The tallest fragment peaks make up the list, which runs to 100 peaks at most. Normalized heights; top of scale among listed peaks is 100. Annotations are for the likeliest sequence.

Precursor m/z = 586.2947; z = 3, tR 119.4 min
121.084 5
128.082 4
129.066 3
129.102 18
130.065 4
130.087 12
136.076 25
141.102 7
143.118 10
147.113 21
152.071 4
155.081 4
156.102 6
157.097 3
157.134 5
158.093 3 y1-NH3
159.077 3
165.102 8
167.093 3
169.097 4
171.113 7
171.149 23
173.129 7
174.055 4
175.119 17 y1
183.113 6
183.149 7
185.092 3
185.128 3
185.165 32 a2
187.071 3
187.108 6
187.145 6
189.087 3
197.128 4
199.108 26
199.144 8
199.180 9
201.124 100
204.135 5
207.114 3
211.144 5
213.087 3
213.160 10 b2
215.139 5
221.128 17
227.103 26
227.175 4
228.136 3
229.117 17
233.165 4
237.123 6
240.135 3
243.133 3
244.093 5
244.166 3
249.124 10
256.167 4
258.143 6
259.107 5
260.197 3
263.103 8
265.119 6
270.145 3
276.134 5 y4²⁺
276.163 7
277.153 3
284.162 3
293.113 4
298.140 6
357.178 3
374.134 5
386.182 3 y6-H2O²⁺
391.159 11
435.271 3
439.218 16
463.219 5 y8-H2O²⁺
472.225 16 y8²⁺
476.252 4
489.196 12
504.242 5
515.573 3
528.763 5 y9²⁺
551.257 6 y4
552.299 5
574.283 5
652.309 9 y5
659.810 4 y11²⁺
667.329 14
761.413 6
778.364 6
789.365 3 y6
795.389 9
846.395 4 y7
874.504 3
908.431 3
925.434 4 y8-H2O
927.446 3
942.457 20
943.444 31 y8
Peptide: VIPEFDLPGHTSSW[+15.9949]R
Confidence in the match: 70%
Competing matches: something else - 30%
Measured neutral mass: 1755.862 Da

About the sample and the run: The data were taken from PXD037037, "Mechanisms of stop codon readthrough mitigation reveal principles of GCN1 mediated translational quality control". Species in the dataset: Caenorhabditis elegans and Homo sapiens. The digesting enzyme was trypsin. Mass spectrometer Q Exactive HF, fragmentation HCD.